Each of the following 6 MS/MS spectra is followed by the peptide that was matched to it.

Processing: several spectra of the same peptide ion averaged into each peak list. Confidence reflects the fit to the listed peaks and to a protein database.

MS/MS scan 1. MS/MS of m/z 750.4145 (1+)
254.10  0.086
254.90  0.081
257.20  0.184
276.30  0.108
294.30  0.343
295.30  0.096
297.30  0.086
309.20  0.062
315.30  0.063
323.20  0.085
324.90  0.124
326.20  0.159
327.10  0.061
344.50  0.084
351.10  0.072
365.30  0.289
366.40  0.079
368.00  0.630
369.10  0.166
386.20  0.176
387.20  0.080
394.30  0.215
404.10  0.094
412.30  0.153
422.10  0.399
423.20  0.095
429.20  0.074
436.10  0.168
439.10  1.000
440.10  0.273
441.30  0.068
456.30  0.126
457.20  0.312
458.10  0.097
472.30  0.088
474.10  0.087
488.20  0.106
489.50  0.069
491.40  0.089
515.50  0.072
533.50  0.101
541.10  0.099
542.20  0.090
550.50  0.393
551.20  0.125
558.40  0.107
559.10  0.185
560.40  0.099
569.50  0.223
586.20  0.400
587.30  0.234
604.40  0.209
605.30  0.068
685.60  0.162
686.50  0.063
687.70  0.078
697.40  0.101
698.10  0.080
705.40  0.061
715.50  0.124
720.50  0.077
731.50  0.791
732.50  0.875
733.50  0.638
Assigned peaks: {"439.10": "b5-H2O", "732.50": "precursor-H2O", "586.20": "b6-H2O", "550.50": "y5", "294.30": "y2", "457.20": "b5", "365.30": "y3", "440.10": "b5-H2O M+1", "604.40": "b6", "386.20": "b4", "276.30": "y2-H2O", "458.10": "b5 M+1", "366.40": "y3 M+1", "605.30": "b6 M+1"}
Possible sequences:
- SINAAFK, secure
Residues the ladder does not order: S1-I2, N3-A4

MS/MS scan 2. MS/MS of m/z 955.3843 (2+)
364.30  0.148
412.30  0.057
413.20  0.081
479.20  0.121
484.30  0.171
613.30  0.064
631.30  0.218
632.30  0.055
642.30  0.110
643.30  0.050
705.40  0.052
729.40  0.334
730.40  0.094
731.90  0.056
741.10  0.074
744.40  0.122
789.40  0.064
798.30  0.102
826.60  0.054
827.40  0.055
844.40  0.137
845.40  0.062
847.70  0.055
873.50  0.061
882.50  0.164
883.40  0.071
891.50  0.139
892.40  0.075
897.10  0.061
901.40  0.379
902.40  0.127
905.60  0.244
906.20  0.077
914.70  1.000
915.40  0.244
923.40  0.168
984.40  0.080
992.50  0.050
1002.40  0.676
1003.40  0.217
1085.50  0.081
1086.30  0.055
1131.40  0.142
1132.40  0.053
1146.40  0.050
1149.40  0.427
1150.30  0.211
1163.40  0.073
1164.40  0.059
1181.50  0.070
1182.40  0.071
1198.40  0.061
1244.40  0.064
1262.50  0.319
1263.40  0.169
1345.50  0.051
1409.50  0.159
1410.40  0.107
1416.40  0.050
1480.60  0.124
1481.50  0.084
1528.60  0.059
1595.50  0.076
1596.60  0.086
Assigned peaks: {"1002.40": "y9", "1149.40": "y10", "901.40": "y8", "729.40": "y6", "1262.50": "y11", "631.30": "b6-NH3", "1003.40": "y9 M+1", "1150.30": "y10 M+1", "484.30": "b5-NH3", "1263.40": "y11 M+1", "882.50": "y16-H2O^2", "1409.50": "y12", "364.30": "y3", "1131.40": "y10-H2O", "891.50": "y16^2", "844.40": "y7", "902.40": "y8 M+1", "1480.60": "y13", "744.40": "b7-NH3", "479.20": "y4", "642.30": "y5", "1410.40": "y12 M+1", "798.30": "y14^2", "730.40": "y6 M+1", "1596.60": "y14 M+1", "1481.50": "y13 M+1", "413.20": "b4-NH3", "984.40": "y9-H2O", "1595.50": "y14", "1163.40": "b11-H2O", "1181.50": "b11", "789.40": "y14-H2O^2", "845.40": "y7 M+1", "1528.60": "b14-H2O", "412.30": "b4-H2O", "731.90": "y13-H2O^2", "632.30": "b6-NH3 M+1", "827.40": "y7-NH3", "705.40": "y12^2", "643.30": "y5 M+1", "992.50": "b9-NH3"}
Possible sequences:
- QSVDAM[Oxidation]LM[Oxidation]TGDSYDC[Carbamidomethyl]GK, secure
Residues the ladder does not order: S2-V3, C15-K17

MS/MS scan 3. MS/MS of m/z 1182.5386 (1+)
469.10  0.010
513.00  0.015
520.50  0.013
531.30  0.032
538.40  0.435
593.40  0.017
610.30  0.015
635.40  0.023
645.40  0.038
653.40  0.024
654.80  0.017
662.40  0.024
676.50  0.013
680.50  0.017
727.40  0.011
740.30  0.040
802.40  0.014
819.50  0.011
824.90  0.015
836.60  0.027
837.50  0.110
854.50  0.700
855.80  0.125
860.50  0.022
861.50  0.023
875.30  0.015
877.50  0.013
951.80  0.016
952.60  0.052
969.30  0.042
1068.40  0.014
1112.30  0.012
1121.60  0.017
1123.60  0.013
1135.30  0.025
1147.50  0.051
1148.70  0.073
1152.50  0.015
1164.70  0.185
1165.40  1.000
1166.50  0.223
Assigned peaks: {"854.50": "y7", "538.40": "y4", "1164.70": "precursor-H2O", "837.50": "y7-NH3", "653.40": "y5"}
Possible sequences:
- NVDNSDSYLR, secure
Residues the ladder does not order: N1-D3, N4-S5, S7-R10

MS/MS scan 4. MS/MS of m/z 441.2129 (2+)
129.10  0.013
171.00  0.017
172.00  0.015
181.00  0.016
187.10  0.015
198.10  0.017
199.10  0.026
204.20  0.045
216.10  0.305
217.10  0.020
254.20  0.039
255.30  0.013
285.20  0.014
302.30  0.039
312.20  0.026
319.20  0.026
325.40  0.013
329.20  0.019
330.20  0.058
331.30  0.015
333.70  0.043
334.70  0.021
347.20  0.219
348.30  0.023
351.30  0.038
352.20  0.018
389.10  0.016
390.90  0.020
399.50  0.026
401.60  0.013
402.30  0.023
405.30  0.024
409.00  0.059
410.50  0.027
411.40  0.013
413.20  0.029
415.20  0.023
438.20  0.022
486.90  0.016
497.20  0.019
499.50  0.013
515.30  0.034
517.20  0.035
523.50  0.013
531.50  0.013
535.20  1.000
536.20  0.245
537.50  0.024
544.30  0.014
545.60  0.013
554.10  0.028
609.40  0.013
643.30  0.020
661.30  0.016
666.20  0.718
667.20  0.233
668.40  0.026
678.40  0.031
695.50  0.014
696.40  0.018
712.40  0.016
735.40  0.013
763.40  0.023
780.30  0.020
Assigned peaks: {"535.20": "y5", "666.20": "y6", "216.10": "b2", "536.20": "y5 M+1", "667.20": "y6 M+1", "347.20": "b3", "330.20": "b3-NH3", "204.20": "y2", "333.70": "y6^2", "351.30": "y3", "678.40": "b6", "199.10": "b2-NH3", "319.20": "a3", "763.40": "y7-NH3", "438.20": "y4", "390.90": "y7^2", "780.30": "y7"}
Possible sequences:
- TNMPSFGK, secure
Residues the ladder does not order: G7-K8

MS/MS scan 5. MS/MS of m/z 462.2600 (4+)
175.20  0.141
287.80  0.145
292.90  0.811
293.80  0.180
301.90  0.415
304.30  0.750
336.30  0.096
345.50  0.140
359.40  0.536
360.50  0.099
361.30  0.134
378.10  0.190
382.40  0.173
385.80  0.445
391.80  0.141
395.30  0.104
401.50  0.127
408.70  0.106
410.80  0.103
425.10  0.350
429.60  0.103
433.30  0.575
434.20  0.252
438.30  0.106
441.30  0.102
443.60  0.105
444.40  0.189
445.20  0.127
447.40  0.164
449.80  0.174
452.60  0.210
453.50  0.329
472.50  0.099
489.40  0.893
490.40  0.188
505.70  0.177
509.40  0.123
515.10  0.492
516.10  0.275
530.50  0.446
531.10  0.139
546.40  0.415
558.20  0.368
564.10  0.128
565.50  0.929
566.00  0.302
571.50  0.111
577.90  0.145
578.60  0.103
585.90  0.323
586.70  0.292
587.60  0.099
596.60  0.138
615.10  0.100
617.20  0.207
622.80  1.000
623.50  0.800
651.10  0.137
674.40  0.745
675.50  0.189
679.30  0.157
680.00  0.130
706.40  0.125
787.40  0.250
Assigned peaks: {"622.80": "y11^2", "565.50": "y10^2", "489.40": "b4", "304.30": "y2", "674.40": "y6", "433.30": "y3", "359.40": "b6^2", "530.50": "b9^2", "301.90": "b5^2", "546.40": "y4", "453.50": "y12^3", "787.40": "y7", "675.50": "y6 M+1", "490.40": "b4 M+1", "175.20": "y1", "651.10": "b12^2", "361.30": "b3"}
Possible sequences:
- RGFKLDVDKLGALEER, secure
Residues the ladder does not order: R1-F3, V7-K9, G11-A12

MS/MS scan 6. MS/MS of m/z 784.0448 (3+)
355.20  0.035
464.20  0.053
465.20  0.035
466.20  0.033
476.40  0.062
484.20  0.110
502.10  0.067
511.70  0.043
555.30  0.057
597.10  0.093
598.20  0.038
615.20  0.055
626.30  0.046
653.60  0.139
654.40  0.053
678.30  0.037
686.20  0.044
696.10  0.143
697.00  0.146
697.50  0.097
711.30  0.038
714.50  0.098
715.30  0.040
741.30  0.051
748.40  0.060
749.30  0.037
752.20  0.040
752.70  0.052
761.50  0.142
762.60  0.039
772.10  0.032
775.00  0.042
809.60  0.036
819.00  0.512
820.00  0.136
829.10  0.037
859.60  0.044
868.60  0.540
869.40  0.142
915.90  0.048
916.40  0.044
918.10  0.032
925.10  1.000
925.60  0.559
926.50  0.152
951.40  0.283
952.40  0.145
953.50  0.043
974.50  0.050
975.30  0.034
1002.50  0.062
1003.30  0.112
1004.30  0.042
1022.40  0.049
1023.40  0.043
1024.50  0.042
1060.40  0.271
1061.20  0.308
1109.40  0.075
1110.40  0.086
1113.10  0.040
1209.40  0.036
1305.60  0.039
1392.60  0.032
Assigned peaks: {"925.10": "y17^2", "868.60": "y16^2", "819.00": "y15^2", "951.40": "y8", "1060.40": "y20^2 or b20-H2O^2", "697.00": "y13^2", "952.40": "y8 M+1", "761.50": "y14^2", "653.60": "y12^2", "1003.30": "y19^2", "484.20": "b5-H2O", "714.50": "b7", "597.10": "b6-H2O", "1109.40": "y10", "502.10": "b5", "555.30": "y10^2", "615.20": "b6", "741.30": "y6", "974.50": "y18^2", "1022.40": "y9", "626.30": "y5", "511.70": "y9^2", "1305.60": "y12", "598.20": "b6-H2O M+1", "1392.60": "y13"}
Possible sequences:
- TEDGVLVDESPVSAPLDYLHGH, secure
Residues the ladder does not order: T1-D3, P11-V12, P15-L16, Y18-H22

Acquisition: The sample under study is from Escherichia coli. Fragmentation used: CID. MS2 resolution: low (0.5 m/z tolerance).